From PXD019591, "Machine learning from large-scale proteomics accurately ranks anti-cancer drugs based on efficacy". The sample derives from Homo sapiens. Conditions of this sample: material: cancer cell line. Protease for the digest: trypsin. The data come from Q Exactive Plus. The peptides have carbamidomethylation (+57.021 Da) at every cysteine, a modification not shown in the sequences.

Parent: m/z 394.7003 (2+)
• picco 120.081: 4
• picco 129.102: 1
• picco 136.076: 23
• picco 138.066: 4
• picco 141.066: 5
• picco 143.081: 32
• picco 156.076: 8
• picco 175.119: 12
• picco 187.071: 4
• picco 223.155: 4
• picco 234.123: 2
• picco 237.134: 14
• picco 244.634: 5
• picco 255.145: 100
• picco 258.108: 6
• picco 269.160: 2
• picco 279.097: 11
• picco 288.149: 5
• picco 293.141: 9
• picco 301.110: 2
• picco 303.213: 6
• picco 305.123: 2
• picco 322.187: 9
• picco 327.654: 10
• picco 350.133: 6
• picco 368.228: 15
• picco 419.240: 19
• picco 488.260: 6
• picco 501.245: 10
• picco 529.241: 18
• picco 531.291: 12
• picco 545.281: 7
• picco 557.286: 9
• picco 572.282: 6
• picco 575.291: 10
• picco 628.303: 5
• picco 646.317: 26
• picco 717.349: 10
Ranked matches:
1) AADYLHV: confident, 99%
Mods: none; Elemental formula: C36H53N9O11; Theoretical neutral mass: 787.3865 Da; Precursor error: -0.5 ppm; Explained intensity: 64%; Backbone bonds with an ion: 5 of 6; Protein: Myeloperoxidase (MPO, P05164); Residues: 115-121; Taxon: Homo sapiens; Neutral mass: 787.386 Da; Peptide ends: one end was not made by the enzyme
Peak identities: {"136.076": "immonium Y", "143.081": "b2", "187.071": "int AD", "237.134": "y2-H2O", "255.145": "y2", "258.108": "b3", "279.097": "int DY", "350.133": "int ADY", "368.228": "y3", "529.241": "int DYLH", "531.291": "y4", "628.303": "y5-H2O", "646.317": "y5", "717.349": "y6"}